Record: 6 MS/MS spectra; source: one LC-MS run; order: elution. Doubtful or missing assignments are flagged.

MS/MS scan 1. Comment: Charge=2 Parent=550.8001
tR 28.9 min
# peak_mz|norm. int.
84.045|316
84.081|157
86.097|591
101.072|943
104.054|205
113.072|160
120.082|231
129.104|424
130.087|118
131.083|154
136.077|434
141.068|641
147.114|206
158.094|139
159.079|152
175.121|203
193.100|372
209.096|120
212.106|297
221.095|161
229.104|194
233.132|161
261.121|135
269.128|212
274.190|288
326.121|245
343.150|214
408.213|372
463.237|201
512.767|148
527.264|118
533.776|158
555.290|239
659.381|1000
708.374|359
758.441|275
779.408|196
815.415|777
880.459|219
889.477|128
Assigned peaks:
84.081: imm(K-NH3)
86.097: imm(L/I)
104.054: imm(M)
129.104: y1-H2O
130.087: y1-NH3
147.114: y1
212.106: b2
326.121: b3-NH3
343.150: b3
659.381: y7
758.441: y8
889.477: y9
Candidates:
1. NPMVPGLTGSK [80%]
2. another sequence or form [20%]

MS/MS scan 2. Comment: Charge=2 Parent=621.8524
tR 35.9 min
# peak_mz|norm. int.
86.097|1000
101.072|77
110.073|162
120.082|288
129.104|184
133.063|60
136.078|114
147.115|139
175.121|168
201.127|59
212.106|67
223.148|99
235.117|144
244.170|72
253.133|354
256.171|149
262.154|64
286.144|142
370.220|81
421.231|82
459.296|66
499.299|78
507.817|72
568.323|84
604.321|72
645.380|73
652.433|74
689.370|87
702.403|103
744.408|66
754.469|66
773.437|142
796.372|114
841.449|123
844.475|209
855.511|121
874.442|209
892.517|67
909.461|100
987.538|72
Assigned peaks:
86.097: imm(L/I)
101.072: imm(Q)
175.121: y1
256.171: internal-LAA
286.144: b3
702.403: y6
773.437: y7
844.475: y8
Candidates:
1. GDLLAASQVVNR [90%]
Explained intensity: 36%; Backbone bonds with an ion: 5 of 11; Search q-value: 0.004

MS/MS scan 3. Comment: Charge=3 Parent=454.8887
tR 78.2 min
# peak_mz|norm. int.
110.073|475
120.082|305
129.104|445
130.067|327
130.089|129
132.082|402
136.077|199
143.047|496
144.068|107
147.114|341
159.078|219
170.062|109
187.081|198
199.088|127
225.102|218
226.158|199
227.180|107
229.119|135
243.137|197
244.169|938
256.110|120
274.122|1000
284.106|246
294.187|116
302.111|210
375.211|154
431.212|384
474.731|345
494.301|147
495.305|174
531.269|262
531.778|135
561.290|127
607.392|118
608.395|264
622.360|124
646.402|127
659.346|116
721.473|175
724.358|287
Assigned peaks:
110.073: imm(H)
129.104: y1-H2O
130.089: y1-NH3
136.077: imm(Y)
147.114: y1
225.102: internal-SH
226.158: y2-H2O
244.169: y2
274.122: a2
284.106: b2-H2O
302.111: b2
375.211: y3
431.212: y6++
474.731: y7++
531.269: y8++
561.290: y4
724.358: y5
Candidates:
1. DWLSHYWMPK [99%]
Explained intensity: 58%; Backbone bonds with an ion: 8 of 9; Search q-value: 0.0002

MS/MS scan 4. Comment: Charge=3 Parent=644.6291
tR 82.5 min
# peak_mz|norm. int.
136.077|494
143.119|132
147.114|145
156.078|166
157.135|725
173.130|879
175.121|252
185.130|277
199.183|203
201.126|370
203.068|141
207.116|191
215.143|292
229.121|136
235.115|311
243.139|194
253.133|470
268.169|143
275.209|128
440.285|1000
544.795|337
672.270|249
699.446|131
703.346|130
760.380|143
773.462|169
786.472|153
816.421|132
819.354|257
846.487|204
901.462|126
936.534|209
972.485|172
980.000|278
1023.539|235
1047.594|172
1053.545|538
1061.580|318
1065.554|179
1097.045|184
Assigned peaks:
156.078: y1
203.068: b2
253.133: y2
819.354: y7
Candidates:
1. DSEDNPQTLLFSATC(cam)PH [70%]
2. another sequence or form [30%]

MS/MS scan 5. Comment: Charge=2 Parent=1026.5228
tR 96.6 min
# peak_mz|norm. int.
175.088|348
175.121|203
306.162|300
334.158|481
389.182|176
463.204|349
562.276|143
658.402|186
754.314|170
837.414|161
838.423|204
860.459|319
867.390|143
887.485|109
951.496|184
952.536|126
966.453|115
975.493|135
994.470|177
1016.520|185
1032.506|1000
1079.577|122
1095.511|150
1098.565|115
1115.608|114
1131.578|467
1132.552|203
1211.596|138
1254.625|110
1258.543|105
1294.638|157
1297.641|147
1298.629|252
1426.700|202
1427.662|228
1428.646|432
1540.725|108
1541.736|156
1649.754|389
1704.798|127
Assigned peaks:
951.496: y8
1098.565: y9
1254.625: y11
Candidates:
1. VPNMQVEGVFYVNDALEK [60%]
2. PSPIYISSYSSPAREQNR [15%]
3. another sequence or form [25%]

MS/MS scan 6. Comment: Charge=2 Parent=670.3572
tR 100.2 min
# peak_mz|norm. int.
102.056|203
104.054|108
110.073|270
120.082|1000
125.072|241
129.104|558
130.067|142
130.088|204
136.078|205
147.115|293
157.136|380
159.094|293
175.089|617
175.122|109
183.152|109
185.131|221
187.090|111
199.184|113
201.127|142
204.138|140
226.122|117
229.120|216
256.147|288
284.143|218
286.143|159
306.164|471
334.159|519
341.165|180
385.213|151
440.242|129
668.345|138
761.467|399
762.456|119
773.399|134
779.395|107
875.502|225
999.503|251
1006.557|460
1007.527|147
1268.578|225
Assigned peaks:
104.054: imm(M)
120.082: imm(F)
129.104: y1-H2O
130.088: y1-NH3
136.078: imm(Y)
147.115: y1
159.094: imm(W)
226.122: internal-PQ
306.164: a2
334.159: b2
761.467: y6
875.502: y7
1006.557: y8
Candidates:
1. FWMNPQYLIK [85%]
2. another sequence or form [15%]
Explained intensity: 48%; Backbone bonds with an ion: 4 of 9; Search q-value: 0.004

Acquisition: organism=Homo sapiens. Sample details: strain: HK-2; material: cells. Proteolysis: trypsin. Fragment spectra were generated by HCD and measured on Q Exactive.